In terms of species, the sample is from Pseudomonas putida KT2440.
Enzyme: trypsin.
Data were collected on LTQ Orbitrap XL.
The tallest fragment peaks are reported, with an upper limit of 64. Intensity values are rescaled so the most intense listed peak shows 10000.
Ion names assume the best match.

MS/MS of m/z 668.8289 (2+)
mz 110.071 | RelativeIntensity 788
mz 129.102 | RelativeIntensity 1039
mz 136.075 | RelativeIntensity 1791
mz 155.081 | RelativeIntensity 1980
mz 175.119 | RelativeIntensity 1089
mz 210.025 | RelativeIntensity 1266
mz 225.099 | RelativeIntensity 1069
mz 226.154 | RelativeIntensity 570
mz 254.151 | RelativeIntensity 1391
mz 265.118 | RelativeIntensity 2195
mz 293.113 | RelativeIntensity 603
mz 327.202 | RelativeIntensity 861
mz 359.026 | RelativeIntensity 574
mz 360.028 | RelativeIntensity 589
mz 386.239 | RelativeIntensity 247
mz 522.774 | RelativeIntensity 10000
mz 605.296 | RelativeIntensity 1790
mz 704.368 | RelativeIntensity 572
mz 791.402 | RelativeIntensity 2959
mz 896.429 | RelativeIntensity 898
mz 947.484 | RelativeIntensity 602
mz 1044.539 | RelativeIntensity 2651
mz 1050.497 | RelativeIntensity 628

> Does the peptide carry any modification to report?
Modifications to report: none.

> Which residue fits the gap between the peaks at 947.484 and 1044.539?
The observed gap, 97.055, agrees with the residue mass of proline (P), 97.053.

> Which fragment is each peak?
522.774 y11^2
791.402 y8
1044.539 y11
265.118 a2
155.081 internal PG
136.075 imm(Y)
605.296 y6
254.151 internal PGV
175.119 y1
293.113 b2
947.484 y10
704.368 y7

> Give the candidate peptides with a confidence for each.
YEPGVSVSGTGQR (0.99)

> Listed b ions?
b2.

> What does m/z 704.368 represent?
m/z 704.368: y7, the last 7 residues (VSGTGQR), charge 1+.